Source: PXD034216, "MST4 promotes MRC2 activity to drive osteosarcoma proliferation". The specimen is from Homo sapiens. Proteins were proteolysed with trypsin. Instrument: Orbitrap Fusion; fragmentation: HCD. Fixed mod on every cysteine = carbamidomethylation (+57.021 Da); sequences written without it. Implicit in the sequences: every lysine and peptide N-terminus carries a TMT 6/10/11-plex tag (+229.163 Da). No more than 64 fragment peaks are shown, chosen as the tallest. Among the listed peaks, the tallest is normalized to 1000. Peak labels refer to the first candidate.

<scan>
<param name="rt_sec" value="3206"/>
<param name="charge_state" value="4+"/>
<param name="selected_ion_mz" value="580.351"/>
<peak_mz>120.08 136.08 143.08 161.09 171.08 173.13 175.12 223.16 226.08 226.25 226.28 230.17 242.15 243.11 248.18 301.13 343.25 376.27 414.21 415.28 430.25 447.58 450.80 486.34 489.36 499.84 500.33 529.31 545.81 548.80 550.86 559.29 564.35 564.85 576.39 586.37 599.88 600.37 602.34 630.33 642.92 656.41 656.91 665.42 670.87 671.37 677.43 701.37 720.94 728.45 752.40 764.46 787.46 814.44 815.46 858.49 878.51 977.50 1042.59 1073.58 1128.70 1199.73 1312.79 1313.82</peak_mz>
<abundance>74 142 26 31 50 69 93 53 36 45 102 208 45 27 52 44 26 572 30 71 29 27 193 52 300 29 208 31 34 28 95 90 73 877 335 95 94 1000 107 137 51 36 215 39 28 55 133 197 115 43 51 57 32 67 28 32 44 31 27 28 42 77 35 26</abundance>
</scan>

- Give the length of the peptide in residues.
  Its length is 15 residues.

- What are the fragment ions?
  y1 +K	376.27
y2 +I	489.36
y3 +S	576.39
y4 +T	677.43
y5 +S	764.46
y6 +N	878.51
b1 +L	343.25
b3^2 +KE	415.28
b4^2 +A	450.80
b5^2 +V	500.33
b6 +E	1128.70
b6^2	564.85
b7 +A	1199.73
b7^2	600.37
b8^2 +I	656.91
b9^2 +Q	720.94
internal IQ	242.15
internal QN	243.11
whole tag	230.17

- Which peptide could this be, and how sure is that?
  - LKEAVEAIQNSTSIK (prob. 99%)

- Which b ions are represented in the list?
  b1, b3, b4, b5, b6, b7, b8 and b9.

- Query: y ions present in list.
  y1, y2, y3, y4, y5 and y6.